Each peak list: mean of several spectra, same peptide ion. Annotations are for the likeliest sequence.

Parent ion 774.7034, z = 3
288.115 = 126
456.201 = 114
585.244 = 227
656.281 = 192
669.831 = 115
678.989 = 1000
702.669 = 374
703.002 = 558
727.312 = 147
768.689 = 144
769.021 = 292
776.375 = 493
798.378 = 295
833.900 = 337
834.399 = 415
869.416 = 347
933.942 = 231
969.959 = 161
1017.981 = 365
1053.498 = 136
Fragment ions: 669.831 is y12++, 798.378 is y15++, 833.900 is y16++, 869.416 is y17++, 933.942 is y18++, 1017.981 is y20++, 678.989 is y20+++, 1053.498 is y21++, 702.669 is y21+++, 288.115 is b3, 456.201 is b5, 585.244 is b6, 656.281 is b7, 727.312 is b8, 768.689 is p-H2O+++, 769.021 is p-NH3+++, 703.002 is y21+++ isotope, 834.399 is y16++ isotope
Leading candidate: TDAPAEAAGAEKPDDSAPARPER
Probability correct: 90%
Modifications: none | Calculated mass: 2321.0884 Da

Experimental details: The specimen is from Zea mays. Fragmented by CID.